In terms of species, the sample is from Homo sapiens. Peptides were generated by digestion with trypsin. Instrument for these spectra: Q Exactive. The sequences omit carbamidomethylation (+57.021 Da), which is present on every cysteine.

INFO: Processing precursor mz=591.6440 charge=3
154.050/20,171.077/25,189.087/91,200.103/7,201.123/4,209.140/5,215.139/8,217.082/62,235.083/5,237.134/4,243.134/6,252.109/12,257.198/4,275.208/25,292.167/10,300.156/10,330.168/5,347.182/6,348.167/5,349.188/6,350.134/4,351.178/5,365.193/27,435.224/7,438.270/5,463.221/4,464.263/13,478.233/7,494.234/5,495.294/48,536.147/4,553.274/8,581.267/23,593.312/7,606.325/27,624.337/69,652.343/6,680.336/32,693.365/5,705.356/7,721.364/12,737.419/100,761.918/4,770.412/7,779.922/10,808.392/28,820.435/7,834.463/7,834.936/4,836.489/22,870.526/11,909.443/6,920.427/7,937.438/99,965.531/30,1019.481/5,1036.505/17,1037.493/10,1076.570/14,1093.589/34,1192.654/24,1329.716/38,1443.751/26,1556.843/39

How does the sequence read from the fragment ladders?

The precursor sits at m/z 591.6440 with charge 3+, so the neutral mass is 1771.910 Da.

Starting from water plus a proton (19.018), the y series reads from the C-terminus:
y2 275.208: +256.190 = a mass that would fit K + K
y3 438.270: +163.062 = Y
y4 495.294: +57.024 = G
y5 624.337: +129.043 = E
y6 737.419: +113.082 = L/I
y7 836.489: +99.070 = V
y8 965.531: +129.042 = E
y9 1093.589: +128.058 = Q
y10 1192.654: +99.065 = V
y11 1329.716: +137.062 = H
y12 1443.751: +114.035 = N
y13 1556.843: +113.092 = L/I
Last y ion to whole peptide (MH+): 216.07 = possibly D + T, or E + S

The b series is read from the N-terminus and starts from a proton (1.007):
b2 217.082: +216.075 = possibly D + T, or E + S
b3 330.168: +113.086 = L/I
b5 581.267: +251.099 = possibly H + N
b6 680.336: +99.069 = V
b7 808.392: +128.056 = Q
b8 937.438: +129.046 = E
b9 1036.505: +99.067 = V

These steps get as far as [216.075]LNHVQEVLEGY[256.190], leaving the gaps open. L stands for leucine or isoleucine, which have the same mass.

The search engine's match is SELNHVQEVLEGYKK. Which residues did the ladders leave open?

Gap 216.075 -> SE (216.075)
Gap 256.190 -> KK (256.190)
The whole peptide comes to 1771.910 Da, against 1771.910 measured.

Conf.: 99%
Identified fragments: 737.42 [y6], 937.44 [b8], 189.09 [a2], 624.34 [y5], 217.08 [b2], 495.29 [y4], 1556.84 [y13], 1329.72 [y11], 1093.59 [y9], 680.34 [b6], 965.53 [y8], 808.39 [b7], 365.19 [int. LNH], 606.33 [y5-H2O], 1443.75 [y12], 275.21 [y2], 1192.65 [y10], 581.27 [b5], 836.49 [y7], 1036.51 [b9], 1076.57 [y9-NH3], 464.26 [int. LNHV], 252.11 [int. NH], 292.17 [int. YK], 300.16 [int. LEG], 215.14 [int. EL-CO], 553.27 [a5], 770.41 [y13-NH3^2], 478.23 [int. EGYK], 909.44 [a8], 652.34 [a6], 243.13 [int. EL], 349.19 [int. GYK], 330.17 [b3], 494.23 [int. ELNH], 1019.48 [b9-NH3], 438.27 [y3], 351.18 [int. NHV], 209.14 [int. HV-CO], 463.22 [int. LEGY], 257.20 [y2-H2O], 834.94 [y14-NH3^2], 237.13 [int. HV], 350.13 [int. EGY]